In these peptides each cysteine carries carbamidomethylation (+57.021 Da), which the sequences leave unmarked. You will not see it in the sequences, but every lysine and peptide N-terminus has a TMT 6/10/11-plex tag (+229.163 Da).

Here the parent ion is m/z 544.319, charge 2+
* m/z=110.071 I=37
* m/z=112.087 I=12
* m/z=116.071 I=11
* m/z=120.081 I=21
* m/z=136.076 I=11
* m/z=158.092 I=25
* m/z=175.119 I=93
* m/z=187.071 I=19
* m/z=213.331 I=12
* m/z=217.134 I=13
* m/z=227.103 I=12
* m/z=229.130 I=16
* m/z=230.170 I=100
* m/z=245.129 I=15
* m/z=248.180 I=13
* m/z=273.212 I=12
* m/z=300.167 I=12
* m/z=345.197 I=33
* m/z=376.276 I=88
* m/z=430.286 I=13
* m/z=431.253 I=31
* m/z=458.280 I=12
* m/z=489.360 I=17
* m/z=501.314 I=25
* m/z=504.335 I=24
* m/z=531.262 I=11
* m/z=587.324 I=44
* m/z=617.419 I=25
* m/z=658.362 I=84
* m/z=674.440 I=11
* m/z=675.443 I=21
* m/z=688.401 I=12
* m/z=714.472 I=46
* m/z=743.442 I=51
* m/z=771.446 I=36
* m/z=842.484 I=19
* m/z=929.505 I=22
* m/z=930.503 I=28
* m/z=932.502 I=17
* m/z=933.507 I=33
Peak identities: immonium R-NH3 112.087 | y1-NH3 158.092 | y1 175.119 | y2-NH3 229.130 | tag ion 230.170 | y3-NH3 300.167 | b1 345.197 | b2 458.280 | y5 501.314 | b3 587.324 | b4 658.362 | y7 743.442 | b5 771.446 | b6 842.484
Peptide: DLEAIAAR (0.99)
Mods: only the fixed ones
Explained intensity: 49%
Bonds covered: 7 of 7
Taxon: Homo sapiens
Order not shown by the fragments: none

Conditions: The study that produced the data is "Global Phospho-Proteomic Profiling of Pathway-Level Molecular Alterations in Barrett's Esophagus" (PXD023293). Sample: Homo sapiens. The sample: material: esophageal biopsy; multiplexed: Barrett's esophagus, paired adjacent normal and non-Barrett's control biopsies. Protease used: trypsin. The experiment used Q Exactive HF-X as its mass spectrometer. Where isotope peaks gave a fragment's charge, it was converted to its singly charged m/z.